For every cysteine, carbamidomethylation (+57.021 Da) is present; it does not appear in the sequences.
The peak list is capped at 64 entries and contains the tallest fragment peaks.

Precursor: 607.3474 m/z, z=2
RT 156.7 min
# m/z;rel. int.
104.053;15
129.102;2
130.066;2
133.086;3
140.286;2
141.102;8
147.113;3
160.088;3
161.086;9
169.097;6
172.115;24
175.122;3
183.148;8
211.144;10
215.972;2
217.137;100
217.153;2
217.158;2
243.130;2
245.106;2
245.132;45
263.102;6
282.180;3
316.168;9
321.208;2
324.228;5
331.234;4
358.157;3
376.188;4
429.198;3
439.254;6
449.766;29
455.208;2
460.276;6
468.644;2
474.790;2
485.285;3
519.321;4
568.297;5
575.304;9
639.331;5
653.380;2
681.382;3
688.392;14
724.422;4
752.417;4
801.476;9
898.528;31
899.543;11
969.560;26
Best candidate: MIAPLIDELAK
Probability: 0.50
Not ruled out: MIAPLIDEIAK, probability 0.50
I/L variants: identical fragment masses.
Measured neutral mass: 1212.680 Da
Marked peaks (first sequence): 104.053 is Imm-M, 129.102 is y1-H2O, 141.102 is int. AP-CO, 147.113 is y1, 169.097 is int. AP, 183.148 is int. PL-CO, 211.144 is int. PL, 217.137 is a2, 245.132 is b2, 282.180 is int. IAP, 316.168 is b3, 324.228 is int. PLI, 331.234 is y3, 429.198 is int. DELA, 439.254 is int. PLID, 449.766 is y8²⁺, 460.276 is y4, 485.285 is y9²⁺, 568.297 is int. PLIDE, 575.304 is y5, 681.382 is int. PLIDEL, 688.392 is y6, 801.476 is y7, 898.528 is y8, 969.560 is y9

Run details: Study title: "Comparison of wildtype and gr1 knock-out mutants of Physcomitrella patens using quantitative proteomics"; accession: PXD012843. Source organism: Physcomitrium patens. Sample details: material: protonema; treatment: high light; time: 1 h; mixed genotypes: wild type background (plastid roGFP2 sensor line) and gr1 knockout. Proteolytic enzyme: trypsin. Instrument: Q Exactive; fragmentation: HCD.